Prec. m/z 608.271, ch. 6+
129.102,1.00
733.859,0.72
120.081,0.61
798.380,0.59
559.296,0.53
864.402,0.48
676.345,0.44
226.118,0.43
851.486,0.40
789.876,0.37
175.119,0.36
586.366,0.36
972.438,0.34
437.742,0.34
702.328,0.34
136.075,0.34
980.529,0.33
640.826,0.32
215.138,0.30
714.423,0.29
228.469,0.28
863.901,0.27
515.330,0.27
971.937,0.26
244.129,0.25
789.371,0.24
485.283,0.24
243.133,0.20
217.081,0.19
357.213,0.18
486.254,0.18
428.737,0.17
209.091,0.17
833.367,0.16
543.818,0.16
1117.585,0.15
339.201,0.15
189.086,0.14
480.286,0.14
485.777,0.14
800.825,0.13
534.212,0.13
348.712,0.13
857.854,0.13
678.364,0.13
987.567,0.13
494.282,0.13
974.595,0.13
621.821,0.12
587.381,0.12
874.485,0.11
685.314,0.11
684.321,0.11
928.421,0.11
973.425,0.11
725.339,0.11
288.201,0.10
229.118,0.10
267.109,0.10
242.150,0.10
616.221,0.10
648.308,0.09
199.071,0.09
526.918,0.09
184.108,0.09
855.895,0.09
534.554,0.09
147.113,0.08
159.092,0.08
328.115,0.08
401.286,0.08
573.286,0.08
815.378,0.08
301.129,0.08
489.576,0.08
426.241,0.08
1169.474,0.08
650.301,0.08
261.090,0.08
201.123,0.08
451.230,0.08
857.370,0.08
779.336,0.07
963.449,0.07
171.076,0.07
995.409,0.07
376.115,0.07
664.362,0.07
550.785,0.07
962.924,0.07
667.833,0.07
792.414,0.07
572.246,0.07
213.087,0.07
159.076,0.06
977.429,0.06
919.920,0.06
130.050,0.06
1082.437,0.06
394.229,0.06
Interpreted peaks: y1 = 175.119, y6 = 779.336, y8 = 995.409, y9 = 1082.437, y10 = 1169.474, b13++ = 702.328, b2-NH3 = 199.071, Imm-F = 120.081
Assignment: QSVTSFPDADAFHHQVHDDDLLSSSEEECKDR
P(correct): 0.90
Monoisotopic mass: 3643.5757 Da
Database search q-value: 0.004
Organism: Homo sapiens
Precursor neutral mass: 3643.582 Da

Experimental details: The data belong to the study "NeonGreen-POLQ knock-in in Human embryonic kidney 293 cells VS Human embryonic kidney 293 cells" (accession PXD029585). Derived from Homo sapiens. Sample conditions: strain: HEK-293T; material: nuclear extract; extract: mNeonGreen-Trap immunoprecipitation. Digest: trypsin. Data were collected with HCD fragmentation on Orbitrap Exploris 480.